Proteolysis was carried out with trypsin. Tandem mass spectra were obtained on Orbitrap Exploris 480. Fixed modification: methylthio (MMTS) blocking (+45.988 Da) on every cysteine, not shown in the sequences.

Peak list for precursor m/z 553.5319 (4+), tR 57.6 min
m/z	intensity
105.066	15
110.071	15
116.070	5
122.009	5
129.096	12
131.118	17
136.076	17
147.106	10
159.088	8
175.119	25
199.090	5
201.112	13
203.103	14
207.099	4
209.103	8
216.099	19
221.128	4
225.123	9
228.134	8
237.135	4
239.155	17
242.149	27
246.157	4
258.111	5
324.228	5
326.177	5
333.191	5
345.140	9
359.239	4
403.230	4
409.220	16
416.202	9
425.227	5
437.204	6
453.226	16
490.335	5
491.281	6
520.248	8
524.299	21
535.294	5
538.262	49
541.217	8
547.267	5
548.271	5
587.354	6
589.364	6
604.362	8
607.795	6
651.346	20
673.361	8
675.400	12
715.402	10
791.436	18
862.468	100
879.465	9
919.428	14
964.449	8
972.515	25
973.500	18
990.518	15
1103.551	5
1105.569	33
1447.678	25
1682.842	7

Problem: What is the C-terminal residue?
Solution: R (arginine).

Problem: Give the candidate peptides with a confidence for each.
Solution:
1. SQEAISELHHTVDLIEYAR - 99%

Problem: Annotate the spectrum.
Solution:
| m/z | ion |
|---|---|
| 538.262 | y4 |
| 1447.678 | b13 |
| 175.119 | y1 |
| 651.346 | y5 |
| 216.099 | b2 |
| 136.076 | immonium Y |
| 409.220 | y3 |
| 110.071 | immonium H |
| 879.465 | y7 |
| 345.140 | b3 |
| 520.248 | y4-H2O |
| 1682.842 | y14 |
| 326.177 | y5 2+ |
| 246.157 | y2 |

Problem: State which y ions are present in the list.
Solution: y1, y2, y3, y4, y5, y7 and y14.